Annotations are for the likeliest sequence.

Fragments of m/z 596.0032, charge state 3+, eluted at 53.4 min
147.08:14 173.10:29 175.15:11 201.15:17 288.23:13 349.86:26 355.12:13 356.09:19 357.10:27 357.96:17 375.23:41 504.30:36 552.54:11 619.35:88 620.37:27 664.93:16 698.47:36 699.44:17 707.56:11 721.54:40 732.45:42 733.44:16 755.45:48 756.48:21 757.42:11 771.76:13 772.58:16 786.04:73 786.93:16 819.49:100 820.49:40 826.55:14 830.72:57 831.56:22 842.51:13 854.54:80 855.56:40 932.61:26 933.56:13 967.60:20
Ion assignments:
175.15,y1
288.23,y2
504.30,y4
619.35,y5
732.45,y6
819.49,y7
932.61,y8
755.45,b7
854.54,b8
967.60,b9
620.37,y5 M+1
733.44,y6 M+1
756.48,b7 M+1
820.49,y7 M+1
855.56,b8 M+1
933.56,y8 M+1
Suggested sequence: KLGLVDEVISLDSELR - 0.99
Mods: none
Chemical formula: C78H136N20O27
Calculated mass: 1784.9884 Da
Matched intensity: 52%
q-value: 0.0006
Source protein: Serine--tRNA ligase (Ccel_3183, B8I0E7)
Location: 26-41
Species: Ruminiclostridium cellulolyticum
Neutral mass: 1784.988 Da
Order taken from the database: K1-E7, S13-E14

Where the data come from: Sample details: organism: Ruminiclostridium cellulolyticum + Desulfovibrio vulgaris + Methanospirillum hungatei + Methanosaeta concilii; strain: H10 + Hildenborough + JF-1 + GP6; material: cells (quad-culture cell pellet); medium: modified VM medium with 10 g/L cellulose. The enzyme used for digestion was trypsin. Which instrument and fragmentation? LTQ Orbitrap Elite and HCD. MS2 resolution: low (0.5 m/z tolerance).